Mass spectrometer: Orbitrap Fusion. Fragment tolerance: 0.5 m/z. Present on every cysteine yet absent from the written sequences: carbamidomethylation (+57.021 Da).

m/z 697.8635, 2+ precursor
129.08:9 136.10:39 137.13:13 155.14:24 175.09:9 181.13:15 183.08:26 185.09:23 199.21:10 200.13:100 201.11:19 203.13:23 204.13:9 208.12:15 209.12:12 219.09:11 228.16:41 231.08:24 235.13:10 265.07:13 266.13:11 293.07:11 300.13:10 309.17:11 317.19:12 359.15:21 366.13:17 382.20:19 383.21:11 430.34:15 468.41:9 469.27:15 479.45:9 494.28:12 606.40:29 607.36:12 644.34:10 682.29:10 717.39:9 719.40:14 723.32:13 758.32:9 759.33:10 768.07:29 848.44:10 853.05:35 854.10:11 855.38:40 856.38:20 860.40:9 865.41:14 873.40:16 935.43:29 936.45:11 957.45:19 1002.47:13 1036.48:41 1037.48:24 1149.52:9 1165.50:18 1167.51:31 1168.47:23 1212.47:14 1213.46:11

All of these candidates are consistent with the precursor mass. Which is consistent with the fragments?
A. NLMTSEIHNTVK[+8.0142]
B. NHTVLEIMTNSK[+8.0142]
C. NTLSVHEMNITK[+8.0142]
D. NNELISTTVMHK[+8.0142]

Answer A: NLMTSEIHNTVK[+8.0142]. Matched b and y ions per candidate: 11 for A, 2 for B, 1 for C and 3 for D.

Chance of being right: 99%
Assigned peaks: 155.14 is y1; 469.27 is y4; 606.40 is y5; 719.40 is y6; 848.44 is y7; 935.43 is y8; 468.41 is y8²⁺; 1036.48 is y9; 1167.51 is y10; 228.16 is b2; 359.15 is b3; 1149.52 is y10-H2O; 200.13 is a2; 607.36 is y5 iso1; 936.45 is y8 iso1; 1037.48 is y9 iso1; 1168.47 is y10 iso1